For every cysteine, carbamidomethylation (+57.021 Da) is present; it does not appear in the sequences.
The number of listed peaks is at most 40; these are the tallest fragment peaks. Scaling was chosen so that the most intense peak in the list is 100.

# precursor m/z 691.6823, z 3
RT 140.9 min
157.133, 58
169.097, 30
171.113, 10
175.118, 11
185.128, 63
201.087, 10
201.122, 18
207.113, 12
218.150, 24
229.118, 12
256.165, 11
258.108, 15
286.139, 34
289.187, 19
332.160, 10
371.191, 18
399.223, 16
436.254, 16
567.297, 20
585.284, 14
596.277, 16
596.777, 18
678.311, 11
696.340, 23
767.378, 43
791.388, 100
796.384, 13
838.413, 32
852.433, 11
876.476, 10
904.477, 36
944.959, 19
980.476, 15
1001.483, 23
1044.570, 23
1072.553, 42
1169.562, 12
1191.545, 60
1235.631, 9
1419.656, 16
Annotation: 218.150: y2, 289.187: y3, 436.254: y4, 567.297: y5, 696.340: y6, 767.378: y7, 838.413: y8, 1001.483: y9, 1169.562: y11, 585.284: y11^2, 1419.656: y13, 944.959: y18^2, 980.476: y19^2, 185.128: b2, 256.165: b3, 371.191: b4, 791.388: b8, 904.477: b9, 1072.553: b11, 1235.631: b12, 201.122: y2-NH3, 157.133: a2, 876.476: a9, 1044.570: a11, 169.097: PA internal, 171.113: LG internal, 201.087: AE internal, 229.118: DL internal, 258.108: AAD internal, 286.139: DLG internal, 332.160: PAY internal, 399.223: DLGI internal
Candidates, best first:
* LAADLGIDIPAYAAEMFAAK with a sodium ion in place of a proton (+21.982 Da); the site is not settled (90%)
Organism: Ruegeria pomeroyi

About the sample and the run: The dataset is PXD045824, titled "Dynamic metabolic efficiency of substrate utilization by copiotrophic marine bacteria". Species in the dataset: Alteromonas macleodii and Ruegeria pomeroyi DSS-3. Peptides were generated by digestion with trypsin. The instrument was Orbitrap Fusion.